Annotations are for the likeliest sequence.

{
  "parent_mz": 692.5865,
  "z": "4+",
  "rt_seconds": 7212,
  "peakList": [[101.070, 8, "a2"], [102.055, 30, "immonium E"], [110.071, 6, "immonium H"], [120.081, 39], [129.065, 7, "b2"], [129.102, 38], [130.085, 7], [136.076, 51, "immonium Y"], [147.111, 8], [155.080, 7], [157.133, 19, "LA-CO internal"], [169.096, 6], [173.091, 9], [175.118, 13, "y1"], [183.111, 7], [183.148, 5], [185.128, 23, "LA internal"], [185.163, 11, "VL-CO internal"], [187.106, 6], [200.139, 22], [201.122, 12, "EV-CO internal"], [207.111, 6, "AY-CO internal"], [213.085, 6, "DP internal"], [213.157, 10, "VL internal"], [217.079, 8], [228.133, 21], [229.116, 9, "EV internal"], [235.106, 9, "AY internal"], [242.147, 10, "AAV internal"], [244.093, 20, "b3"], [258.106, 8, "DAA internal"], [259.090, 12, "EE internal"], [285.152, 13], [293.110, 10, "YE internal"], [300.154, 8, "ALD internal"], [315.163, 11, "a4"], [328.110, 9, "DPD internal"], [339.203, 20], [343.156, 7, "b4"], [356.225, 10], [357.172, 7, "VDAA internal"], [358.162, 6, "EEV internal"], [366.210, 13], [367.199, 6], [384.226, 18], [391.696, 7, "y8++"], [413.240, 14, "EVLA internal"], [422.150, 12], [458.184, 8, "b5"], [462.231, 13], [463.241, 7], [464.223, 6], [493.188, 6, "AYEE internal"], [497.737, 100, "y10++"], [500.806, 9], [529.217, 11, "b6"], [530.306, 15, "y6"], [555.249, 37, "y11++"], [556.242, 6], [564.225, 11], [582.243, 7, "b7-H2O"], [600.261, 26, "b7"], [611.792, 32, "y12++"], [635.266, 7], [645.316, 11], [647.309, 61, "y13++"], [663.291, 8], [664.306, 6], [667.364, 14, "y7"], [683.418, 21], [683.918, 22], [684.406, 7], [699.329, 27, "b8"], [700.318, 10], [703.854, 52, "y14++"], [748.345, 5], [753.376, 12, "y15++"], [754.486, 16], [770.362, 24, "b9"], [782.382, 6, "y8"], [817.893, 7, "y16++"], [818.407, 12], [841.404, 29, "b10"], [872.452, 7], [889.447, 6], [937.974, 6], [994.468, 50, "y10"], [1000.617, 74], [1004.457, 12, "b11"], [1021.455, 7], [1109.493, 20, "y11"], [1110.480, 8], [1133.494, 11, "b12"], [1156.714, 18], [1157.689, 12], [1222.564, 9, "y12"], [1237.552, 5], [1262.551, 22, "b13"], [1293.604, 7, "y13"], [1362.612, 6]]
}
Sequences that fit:
1. AGDVDAAVAAYEEVLALDPDDHGGAAVR, probability 50%
2. AGDVDAAVAAYEEVLAIDPDDHGGAAVR, probability 50%
Observed mass: 2766.317 Da

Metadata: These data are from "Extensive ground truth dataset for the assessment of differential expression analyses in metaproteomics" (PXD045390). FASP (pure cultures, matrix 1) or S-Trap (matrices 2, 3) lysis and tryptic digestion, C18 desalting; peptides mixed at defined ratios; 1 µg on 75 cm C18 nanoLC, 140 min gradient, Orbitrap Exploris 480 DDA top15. Digestion enzyme: trypsin. MS2 spectra: HCD, acquired on Orbitrap Exploris 480.